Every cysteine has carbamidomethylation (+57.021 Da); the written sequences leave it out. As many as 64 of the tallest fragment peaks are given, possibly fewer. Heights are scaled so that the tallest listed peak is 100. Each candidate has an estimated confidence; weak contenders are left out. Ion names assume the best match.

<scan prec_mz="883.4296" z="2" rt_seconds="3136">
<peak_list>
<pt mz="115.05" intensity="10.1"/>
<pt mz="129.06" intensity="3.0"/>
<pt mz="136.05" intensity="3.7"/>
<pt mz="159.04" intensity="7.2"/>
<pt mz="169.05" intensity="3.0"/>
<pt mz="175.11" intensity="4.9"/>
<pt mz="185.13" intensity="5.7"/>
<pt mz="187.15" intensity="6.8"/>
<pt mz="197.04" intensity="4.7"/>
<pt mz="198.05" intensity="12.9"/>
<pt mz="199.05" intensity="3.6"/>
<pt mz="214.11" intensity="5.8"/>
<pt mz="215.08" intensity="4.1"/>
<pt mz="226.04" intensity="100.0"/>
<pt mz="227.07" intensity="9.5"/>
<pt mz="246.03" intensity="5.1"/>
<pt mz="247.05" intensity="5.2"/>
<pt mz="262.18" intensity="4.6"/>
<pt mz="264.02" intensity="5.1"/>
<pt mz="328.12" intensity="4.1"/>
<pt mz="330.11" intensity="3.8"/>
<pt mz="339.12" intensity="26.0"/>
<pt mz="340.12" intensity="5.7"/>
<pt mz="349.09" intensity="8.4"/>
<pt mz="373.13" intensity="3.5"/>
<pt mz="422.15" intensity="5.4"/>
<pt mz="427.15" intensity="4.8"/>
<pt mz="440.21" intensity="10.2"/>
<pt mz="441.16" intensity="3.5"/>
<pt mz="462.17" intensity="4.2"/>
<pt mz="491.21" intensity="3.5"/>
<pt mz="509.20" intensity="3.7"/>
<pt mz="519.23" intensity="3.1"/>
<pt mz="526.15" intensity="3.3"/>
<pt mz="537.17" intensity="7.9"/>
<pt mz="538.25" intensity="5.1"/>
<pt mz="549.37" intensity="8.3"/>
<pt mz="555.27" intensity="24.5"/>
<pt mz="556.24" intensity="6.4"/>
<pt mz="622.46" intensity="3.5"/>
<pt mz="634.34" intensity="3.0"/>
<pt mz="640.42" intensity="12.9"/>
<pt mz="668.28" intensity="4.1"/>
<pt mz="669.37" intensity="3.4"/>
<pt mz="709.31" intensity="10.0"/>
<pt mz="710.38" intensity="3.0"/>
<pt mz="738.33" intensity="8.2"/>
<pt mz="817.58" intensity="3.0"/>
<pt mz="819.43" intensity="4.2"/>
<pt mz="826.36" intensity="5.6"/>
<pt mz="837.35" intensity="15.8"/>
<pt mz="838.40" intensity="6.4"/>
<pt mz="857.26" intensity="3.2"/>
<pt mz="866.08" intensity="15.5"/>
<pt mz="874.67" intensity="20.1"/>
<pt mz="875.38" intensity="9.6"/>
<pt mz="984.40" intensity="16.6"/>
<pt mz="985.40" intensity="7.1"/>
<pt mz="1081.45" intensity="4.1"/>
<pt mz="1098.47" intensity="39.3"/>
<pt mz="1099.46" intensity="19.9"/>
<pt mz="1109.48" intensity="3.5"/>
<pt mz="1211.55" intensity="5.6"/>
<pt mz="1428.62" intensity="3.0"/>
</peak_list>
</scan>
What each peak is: 175.11 -> y1 +R, 262.18 -> y2 +S, 349.09 -> y3 +S, 462.17 -> y4 +L, 549.37 -> y5 +S, 709.31 -> y6 +C, 837.35 -> y7 +Q, 984.40 -> y8 +F, 1098.47 -> y9 +N, 1211.55 -> y10 +I, 226.04 -> b2 +PQ, 339.12 -> b3 +I, 440.21 -> b4 +T, 555.27 -> b5 +D, 668.28 -> b6 +I, 819.43 -> y7-18, 1081.45 -> y9-17, 422.15 -> b4-18, 537.17 -> b5-18, 198.05 -> a2, 640.42 -> a6, 874.67 -> prec-18^2, 875.38 -> prec-17^2, 441.16 -> b4 isotope, 556.24 -> b5 isotope, 710.38 -> y6 isotope, 838.40 -> y7 isotope, 985.40 -> y8 isotope, 1099.46 -> y9 isotope
Assignment: PQITDINFQCSLSSR
Reliability: secure, 99%
Runners-up: none
Modifications: only the fixed ones | Precursor mass error: -1.0 ppm | Matched intensity: 70% | Bonds covered: 13 of 14 | Source protein: Elongation factor 3A (YEF3, P16521) | Residues: 682-696 | Taxon: Saccharomyces cerevisiae

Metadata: The sample is from Saccharomyces cerevisiae. Recorded for this sample: material: chromatin fraction. Proteins were cut into peptides with trypsin. Peptides were fragmented with HCD and the spectra were recorded on Orbitrap Fusion. Fragment m/z values are accurate only to about 0.5.